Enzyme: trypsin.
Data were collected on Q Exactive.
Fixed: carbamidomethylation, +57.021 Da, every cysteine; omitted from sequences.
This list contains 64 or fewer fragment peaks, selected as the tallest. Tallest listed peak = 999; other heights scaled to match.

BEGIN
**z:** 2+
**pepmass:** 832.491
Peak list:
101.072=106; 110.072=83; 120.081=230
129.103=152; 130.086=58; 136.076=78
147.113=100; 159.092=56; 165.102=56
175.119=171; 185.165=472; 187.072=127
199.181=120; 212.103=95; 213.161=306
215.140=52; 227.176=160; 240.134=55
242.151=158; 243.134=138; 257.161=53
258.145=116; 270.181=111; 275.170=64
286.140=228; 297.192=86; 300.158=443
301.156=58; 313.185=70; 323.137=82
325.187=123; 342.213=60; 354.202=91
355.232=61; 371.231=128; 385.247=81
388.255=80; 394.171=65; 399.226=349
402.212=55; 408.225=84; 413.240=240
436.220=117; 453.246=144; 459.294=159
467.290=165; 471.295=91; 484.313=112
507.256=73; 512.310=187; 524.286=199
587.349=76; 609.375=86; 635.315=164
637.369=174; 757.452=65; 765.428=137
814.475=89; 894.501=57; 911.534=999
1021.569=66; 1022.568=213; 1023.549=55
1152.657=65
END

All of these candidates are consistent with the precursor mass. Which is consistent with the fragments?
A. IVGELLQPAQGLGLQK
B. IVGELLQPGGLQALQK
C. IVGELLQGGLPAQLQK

Choose B, IVGELLQPGGLQALQK.

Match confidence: confident
Assignments:
* 101.072 = Q immonium
* 129.103 = y1-H2O
* 130.086 = y1-NH3
* 147.113 = y1
* 185.165 = a2
* 187.072 = int GE
* 199.181 = int LL-CO
* 212.103 = int PGG
* 213.161 = b2
* 215.140 = int EL-CO
* 227.176 = int LL
* 242.151 = int LQ
* 243.134 = int EL
* 257.161 = y2-H2O
* 258.145 = y2-NH3
* 270.181 = b3
* 275.170 = y2
* 286.140 = int VGE
* 313.185 = int LQA
* 325.187 = int PGGL
* 355.232 = int LLQ
* 371.231 = y3-NH3
* 388.255 = y3
* 399.226 = b4
* 413.240 = int GELL
* 453.246 = int PGGLQ
* 459.294 = y4
* 484.313 = a5
* 512.310 = b5
* 524.286 = int PGGLQA
* 587.349 = y5
* 757.452 = y7
* 814.475 = y8
* 894.501 = y9-NH3
* 911.534 = y9
* 1022.568 = y10-NH3
* 1152.657 = y11